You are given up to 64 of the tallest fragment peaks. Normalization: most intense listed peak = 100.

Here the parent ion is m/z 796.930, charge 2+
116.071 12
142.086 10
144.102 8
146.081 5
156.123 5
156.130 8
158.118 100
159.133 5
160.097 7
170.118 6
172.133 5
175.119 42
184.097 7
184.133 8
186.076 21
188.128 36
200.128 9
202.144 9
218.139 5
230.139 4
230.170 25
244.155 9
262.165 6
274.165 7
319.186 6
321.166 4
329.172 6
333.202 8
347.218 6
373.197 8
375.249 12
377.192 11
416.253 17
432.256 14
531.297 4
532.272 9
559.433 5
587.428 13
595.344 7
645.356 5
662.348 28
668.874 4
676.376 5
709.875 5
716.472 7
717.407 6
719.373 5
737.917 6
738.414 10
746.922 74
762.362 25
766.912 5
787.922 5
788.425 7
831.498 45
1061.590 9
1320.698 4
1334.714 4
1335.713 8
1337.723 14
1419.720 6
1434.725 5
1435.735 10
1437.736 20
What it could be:
* [TMT6plex]-K[TMT6plex]EDTEK[Succinyl]ER	0.85
* something unlisted	0.15
Mods: a TMT 6/10/11-plex tag on the N-terminus, a TMT 6/10/11-plex tag on K1 and succinylation on K6
Molecular formula: C61[13C]8H115N15[15N]2O25
Calculated monoisotopic mass: 1591.8459 Da
Bonds covered: 6 of 7
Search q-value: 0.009
Peak assignments: 175.12 [y1], 230.17 [cleaved tag], 531.30 [b5^2+], 532.27 [y3], 559.43 [a1], 587.43 [b1], 645.36 [b6^2+], 709.88 [b7^2+], 716.47 [b2], 762.36 [y5], 787.92 [precursor-18^2+], 788.43 [precursor-18^2+ isotope], 831.50 [b3], 1061.59 [b5]

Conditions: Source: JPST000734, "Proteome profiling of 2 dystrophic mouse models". The sample was sourced from Mus musculus. Conditions of this sample: strain: C57BL/6 background; material: tibialis anterior muscle; health: mixed: healthy and Duchenne muscular dystrophy models; time: 16 weeks of age; multiplexed genotypes: wild type, mdx, mdx52 (3 mice each); fraction: IEF fraction 35. Protease: trypsin. Instrument used: Q Exactive. Fragmentation used: HCD.